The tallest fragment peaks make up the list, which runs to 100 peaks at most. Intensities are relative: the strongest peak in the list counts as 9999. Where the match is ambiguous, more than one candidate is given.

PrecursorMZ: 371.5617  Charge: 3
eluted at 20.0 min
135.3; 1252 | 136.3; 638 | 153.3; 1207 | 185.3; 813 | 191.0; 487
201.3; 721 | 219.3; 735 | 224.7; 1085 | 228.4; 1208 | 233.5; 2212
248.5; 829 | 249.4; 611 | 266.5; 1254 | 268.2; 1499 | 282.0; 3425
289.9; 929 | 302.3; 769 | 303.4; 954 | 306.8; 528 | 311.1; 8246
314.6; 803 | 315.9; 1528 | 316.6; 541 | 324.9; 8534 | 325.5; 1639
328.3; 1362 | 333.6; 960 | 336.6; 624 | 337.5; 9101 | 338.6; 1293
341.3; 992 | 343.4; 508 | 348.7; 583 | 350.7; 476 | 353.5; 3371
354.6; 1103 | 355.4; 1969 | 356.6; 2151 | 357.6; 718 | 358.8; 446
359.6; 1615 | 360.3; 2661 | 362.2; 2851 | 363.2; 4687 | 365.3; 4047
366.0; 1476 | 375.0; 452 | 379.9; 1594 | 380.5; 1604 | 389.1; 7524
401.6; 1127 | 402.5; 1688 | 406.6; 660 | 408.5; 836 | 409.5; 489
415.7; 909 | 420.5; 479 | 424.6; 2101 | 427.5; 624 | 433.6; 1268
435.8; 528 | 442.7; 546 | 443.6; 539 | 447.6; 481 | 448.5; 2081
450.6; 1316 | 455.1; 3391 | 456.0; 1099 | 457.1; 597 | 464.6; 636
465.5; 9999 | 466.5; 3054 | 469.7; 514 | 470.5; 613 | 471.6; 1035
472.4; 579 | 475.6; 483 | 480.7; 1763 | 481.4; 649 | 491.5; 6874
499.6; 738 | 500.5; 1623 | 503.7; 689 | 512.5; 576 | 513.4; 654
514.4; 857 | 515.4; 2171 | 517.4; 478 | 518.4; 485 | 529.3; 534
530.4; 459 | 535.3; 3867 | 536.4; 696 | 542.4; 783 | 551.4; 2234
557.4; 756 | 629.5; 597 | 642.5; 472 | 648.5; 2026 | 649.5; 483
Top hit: LK[Label:13C(6)]GDDLQAIK[Label:13C(6)]
Confidence: 99%
Chemical formula: C36[13C]12H85N13O16 | Calculated mass: 1111.6640 Da | Precursor error: -0.6 ppm | Cleavages seen: 6 of 9 | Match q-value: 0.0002 | Order taken from the database: G3-D5, I9-K10
Ion assignments: 153.3: y1 or b3 2+; 248.5: b2 or y2-H2O; 266.5: y2; 268.2: b5 2+; 289.9: y5 2+; 324.9: b6 2+; 337.5: y3; 366.0: parent-H2O 3+; 389.1: b7 2+; 424.6: b8 2+ or y8-H2O 2+; 433.6: y8 2+; 465.5: y4; 466.5: y4 iso1; 500.5: y9 2+; 535.3: b5; 536.4: b5 iso1; 648.5: b6; 649.5: b6 iso1

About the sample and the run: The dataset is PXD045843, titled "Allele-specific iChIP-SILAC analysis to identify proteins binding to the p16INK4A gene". The sample was obtained from Homo sapiens. Sample details: strain: HCT116; material: cells; treatment: anti-FLAG immunoprecipitation (iChIP of p16INK4A locus). Enzymatic digestion was performed using trypsin. Instrument = LTQ Orbitrap Velos; fragmentation = CID. Fragment tolerance: 0.5 m/z.